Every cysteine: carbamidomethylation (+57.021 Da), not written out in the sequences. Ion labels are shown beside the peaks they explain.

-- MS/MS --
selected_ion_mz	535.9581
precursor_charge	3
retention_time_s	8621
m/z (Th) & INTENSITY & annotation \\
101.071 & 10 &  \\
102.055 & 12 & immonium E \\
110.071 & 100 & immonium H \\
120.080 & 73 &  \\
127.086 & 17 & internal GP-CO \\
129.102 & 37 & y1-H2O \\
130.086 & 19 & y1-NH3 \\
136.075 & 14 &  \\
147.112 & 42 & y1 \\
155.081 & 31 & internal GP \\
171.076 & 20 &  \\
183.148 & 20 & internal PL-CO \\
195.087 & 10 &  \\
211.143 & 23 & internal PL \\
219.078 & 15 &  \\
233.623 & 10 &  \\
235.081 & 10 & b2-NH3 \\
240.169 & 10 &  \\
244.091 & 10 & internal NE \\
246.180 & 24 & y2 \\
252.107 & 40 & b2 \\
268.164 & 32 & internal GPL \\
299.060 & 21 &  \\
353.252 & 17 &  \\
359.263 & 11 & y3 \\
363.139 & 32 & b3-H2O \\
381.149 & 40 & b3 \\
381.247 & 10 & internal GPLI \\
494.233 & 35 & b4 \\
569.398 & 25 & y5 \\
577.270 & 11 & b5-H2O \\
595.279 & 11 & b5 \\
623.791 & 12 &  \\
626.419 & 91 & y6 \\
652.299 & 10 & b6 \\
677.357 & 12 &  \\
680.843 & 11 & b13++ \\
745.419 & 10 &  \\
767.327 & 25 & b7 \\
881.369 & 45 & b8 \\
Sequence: HNEITGDNVGPLIVK - confident, 99%
PTMs: none
Chemical formula: C70H116N20O23
Theoretical neutral mass: 1604.8522 Da
Error: +0.2 ppm
Precursor neutral mass: 1604.852 Da

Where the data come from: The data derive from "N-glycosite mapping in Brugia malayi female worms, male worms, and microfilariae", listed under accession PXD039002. The sample was taken from Brugia malayi. Conditions of this sample: material: whole worms; time: adult male; treatment: PNGase F deglycosylation in 18O water; extract: total tryptic peptides (no enrichment). Proteins were subjected to digestion with trypsin. MS/MS acquired on Q Exactive.